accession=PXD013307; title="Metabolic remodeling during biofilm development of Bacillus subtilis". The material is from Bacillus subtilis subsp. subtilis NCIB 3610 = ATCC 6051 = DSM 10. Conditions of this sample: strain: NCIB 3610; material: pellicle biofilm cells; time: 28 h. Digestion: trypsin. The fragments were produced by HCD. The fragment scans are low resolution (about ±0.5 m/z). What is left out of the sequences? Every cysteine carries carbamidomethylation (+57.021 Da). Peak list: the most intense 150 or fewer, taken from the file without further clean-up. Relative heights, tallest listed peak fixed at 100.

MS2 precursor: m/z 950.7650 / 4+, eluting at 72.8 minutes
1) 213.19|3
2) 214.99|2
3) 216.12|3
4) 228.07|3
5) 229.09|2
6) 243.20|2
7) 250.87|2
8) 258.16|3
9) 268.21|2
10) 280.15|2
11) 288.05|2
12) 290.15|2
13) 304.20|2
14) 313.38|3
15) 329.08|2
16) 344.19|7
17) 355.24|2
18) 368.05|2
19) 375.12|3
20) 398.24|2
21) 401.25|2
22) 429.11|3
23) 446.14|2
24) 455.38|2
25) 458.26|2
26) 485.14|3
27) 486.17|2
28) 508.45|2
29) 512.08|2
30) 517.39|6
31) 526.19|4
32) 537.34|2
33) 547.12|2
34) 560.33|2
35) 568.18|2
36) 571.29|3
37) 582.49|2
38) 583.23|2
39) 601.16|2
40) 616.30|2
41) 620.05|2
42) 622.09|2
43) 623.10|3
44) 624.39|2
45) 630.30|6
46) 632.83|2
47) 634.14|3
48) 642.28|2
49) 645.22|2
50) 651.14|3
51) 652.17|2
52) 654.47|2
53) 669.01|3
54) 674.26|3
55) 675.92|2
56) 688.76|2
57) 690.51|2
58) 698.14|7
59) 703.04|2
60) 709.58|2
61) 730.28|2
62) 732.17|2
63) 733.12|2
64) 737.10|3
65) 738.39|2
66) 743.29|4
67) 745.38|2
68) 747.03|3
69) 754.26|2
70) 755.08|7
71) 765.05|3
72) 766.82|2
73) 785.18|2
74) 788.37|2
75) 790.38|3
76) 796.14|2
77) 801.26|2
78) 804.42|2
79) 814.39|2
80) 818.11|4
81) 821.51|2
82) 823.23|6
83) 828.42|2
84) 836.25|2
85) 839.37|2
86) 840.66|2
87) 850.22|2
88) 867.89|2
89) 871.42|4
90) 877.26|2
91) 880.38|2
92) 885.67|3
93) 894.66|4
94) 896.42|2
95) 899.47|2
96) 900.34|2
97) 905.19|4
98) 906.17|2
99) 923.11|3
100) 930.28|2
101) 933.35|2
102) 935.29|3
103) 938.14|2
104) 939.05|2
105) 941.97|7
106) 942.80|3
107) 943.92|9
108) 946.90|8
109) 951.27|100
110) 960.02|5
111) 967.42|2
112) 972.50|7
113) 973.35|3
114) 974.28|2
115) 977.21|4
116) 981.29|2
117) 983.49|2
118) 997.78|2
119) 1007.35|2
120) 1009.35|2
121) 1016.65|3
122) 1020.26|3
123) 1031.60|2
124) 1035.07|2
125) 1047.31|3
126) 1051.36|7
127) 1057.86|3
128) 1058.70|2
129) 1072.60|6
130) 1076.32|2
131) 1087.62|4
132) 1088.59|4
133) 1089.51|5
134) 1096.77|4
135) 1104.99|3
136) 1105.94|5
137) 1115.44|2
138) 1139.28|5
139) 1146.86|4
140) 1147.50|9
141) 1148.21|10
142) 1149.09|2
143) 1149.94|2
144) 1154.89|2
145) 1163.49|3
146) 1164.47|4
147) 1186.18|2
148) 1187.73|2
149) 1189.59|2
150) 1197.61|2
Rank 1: LDDIGHNGLDLISEVK(+70.04)QIFDIHGLDTQIIAASIR (fair, 75%)
Precursor neutral mass: 3799.031 Da
Fragment ions:
  288.05 y2
  375.12 y3
  446.14 y4
  517.39 y5
  630.30 y6
  743.29 y7
  871.42 y8
  972.50 y9
  1087.62 y10
  941.97 y17^2
  1104.99 y19^2
  1154.89 y20^2
  344.19 b3
  651.14 b6
  935.29 b9
  1163.49 b11
  1089.51 b19^2
  1147.50 b20^2
  973.35 y9 iso1